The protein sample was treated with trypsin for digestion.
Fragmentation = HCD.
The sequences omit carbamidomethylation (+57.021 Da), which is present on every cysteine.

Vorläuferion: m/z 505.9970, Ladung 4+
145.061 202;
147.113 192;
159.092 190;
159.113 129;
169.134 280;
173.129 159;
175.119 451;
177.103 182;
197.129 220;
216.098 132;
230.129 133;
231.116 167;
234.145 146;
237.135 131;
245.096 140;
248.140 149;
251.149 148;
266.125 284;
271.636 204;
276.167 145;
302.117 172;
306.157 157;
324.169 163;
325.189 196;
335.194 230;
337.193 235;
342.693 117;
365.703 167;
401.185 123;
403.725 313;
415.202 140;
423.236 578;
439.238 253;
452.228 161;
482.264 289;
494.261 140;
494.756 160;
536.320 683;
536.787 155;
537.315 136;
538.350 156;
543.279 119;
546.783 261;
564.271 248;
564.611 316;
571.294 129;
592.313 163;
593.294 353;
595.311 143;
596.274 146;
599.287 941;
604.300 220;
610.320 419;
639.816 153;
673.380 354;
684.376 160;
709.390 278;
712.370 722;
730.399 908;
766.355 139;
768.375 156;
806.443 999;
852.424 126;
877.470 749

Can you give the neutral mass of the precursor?
That works out to 2019.959 Da: (m/z − 1.00728) × 4.

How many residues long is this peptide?
18 residues.

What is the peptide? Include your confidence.
GSSVHQFADSQFGHIFTR 0.99

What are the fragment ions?
y_1 = 175.12; y_2 = 276.17; y_3 = 423.24; y_4 = 536.32; y_5 = 673.38; y_5^2 = 337.19; y_6 = 730.40; y_6^2 = 365.70; y_7 = 877.47; y_7^2 = 439.24; y_9^2 = 546.78; y_10^2 = 604.30; y_11^2 = 639.82; y_14^3 = 564.27; b_2 = 145.06; b_6 = 596.27; y_8-H2O^2 = 494.26; y_8-NH3^2 = 494.76; y_13-H2O^2 = 768.38; internal SVH-H2O = 306.16; internal SVH = 324.17; internal SVHQ = 452.23; y_14^3 M+1 = 564.61
Further peaks fit a co-eluting peptide: VPTPM(+15.99)GLPVQFTSK, charge 3, m/z 506.61; its peaks: y_1 = 147.11; b_2 = 197.13; y_2 = 234.15; y_3 = 335.19; y_4 = 482.26; b_6 = 599.29; y_5 = 610.32; y_6 = 709.39; b_7 = 712.37; y_7 = 806.44